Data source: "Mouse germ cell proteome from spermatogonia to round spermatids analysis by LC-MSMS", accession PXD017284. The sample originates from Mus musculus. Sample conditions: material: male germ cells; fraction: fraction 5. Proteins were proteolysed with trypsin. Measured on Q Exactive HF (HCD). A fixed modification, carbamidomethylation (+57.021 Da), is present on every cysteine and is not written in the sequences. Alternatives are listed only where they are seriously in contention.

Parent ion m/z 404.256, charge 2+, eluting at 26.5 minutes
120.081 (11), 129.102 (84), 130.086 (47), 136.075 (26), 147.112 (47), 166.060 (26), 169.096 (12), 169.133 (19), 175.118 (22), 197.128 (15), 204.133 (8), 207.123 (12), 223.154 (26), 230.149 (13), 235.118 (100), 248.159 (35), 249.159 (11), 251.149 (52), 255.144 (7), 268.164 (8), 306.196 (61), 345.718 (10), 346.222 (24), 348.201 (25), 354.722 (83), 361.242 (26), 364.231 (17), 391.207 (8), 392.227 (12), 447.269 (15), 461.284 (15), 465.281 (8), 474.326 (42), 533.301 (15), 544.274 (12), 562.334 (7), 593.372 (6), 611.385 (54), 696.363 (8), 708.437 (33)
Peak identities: 147.11 (y1+ +K), 248.16 (y2+ +T), 361.24 (y3+ +L), 474.33 (y4+ +L), 611.39 (y5+ +H), 306.20 (y5++), 708.44 (y6+ +P), 354.72 (y6++), 197.13 (b2+ +VP), 447.27 (b4+ +HL), 129.10 (y1-H2O+), 130.09 (y1-NH3+), 230.15 (y2-H2O+), 593.37 (y5-H2O+), 345.72 (y6-H2O++), 169.13 (a2+), 207.12 (PH-CO internal), 223.15 (HL-CO internal), 235.12 (PH internal), 251.15 (HL internal), 348.20 (PHL internal), 364.23 (HLL internal), 461.28 (PHLL internal), 465.28 (HLLT internal), 562.33 (PHLLT internal)
Candidate: VPHLLTK
Conf.: 0.99
Chemical formula: C38H66N10O9; Calculated monoisotopic mass: 806.5014 Da; Share of listed intensity explained: 80%; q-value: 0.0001; Organism: Mus musculus; Residues the ladder does not order: none